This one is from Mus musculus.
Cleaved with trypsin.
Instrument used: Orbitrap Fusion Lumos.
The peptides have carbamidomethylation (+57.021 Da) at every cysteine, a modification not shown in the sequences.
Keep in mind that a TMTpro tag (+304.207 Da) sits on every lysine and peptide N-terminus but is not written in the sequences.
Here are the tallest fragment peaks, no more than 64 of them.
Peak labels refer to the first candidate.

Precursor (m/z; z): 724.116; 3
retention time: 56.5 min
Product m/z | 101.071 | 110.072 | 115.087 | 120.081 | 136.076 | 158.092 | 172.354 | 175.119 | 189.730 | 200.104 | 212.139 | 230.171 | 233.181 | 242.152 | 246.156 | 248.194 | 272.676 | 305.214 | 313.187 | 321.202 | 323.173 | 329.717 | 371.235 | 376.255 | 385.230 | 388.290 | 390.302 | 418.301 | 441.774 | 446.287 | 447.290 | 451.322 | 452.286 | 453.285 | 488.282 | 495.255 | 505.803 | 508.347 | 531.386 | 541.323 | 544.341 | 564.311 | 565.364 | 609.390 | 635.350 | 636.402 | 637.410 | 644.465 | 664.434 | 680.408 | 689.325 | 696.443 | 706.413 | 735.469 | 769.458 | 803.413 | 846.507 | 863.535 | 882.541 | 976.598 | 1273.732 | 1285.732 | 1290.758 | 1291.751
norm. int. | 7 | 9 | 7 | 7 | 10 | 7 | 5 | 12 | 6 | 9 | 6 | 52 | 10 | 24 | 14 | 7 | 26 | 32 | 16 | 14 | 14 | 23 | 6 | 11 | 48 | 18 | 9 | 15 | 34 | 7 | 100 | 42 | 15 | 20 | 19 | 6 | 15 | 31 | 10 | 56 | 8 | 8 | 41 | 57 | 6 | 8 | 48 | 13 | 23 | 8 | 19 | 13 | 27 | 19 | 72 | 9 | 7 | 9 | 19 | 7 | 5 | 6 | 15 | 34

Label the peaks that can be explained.
ion	m/z
y1+ +K	451.32
y2+ +N	565.36
y3+ +V	664.43
y4+ +A	735.47
y5+ +Q	863.54
b1+ +A	376.26
b2+ +A	447.29
b3+ +P	544.34
b5+ +PQ	769.46
b6+ +L	882.54
y5-NH3+	846.51
internal LQA	313.19
internal PPQ	323.17
internal PPQLQA	635.35
imm. Q	101.07
tag ion	305.21

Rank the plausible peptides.
  AAPPQLQALLQAVNK: 99%

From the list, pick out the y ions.
y1, y2, y3, y4 and y5.